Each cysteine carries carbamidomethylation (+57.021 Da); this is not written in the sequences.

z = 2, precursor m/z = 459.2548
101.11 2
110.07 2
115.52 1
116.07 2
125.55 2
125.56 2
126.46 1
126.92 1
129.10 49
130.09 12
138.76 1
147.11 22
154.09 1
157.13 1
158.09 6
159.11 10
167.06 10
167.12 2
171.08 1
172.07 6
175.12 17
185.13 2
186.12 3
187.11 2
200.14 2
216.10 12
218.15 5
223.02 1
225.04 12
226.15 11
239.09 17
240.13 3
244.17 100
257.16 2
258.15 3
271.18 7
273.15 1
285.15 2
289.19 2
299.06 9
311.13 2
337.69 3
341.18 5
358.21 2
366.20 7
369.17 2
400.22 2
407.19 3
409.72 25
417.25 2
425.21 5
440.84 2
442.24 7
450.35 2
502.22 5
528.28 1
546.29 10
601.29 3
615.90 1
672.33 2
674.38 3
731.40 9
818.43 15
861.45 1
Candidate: VSGKEQAAK
Conf.: 99%
Molecular formula: C38H68N12O14 | Calculated mass: 916.4978 Da | Mass error: -3.0 ppm | Matched intensity: 41% | Cleavages seen: 8 of 8 | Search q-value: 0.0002 | From protein: Carboxypeptidase B2 (CPB2, Q96IY4) | Organism: Homo sapiens
Fragment matches: Imm-K at 101.11, y1-H2O at 129.10, y1-NH3 at 130.09, y1 at 147.11, a2 at 159.11, b2 at 187.11, y2-H2O at 200.14, y2 at 218.15, y3-H2O at 271.18, int. SGK at 273.15, y3 at 289.19, y6++ at 337.69, y7++ at 366.20, y4-NH3 at 400.22, y8++ at 409.72, y4 at 417.25, y5-H2O at 528.28, y5 at 546.29, y6 at 674.38, y7 at 731.40, y8 at 818.43

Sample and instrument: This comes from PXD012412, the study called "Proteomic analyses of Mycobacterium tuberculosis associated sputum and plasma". Species listed for the study: Mycobacterium tuberculosis and Homo sapiens. Enzymatic digestion was performed using trypsin. Spectra from Q Exactive, fragmentation method HCD.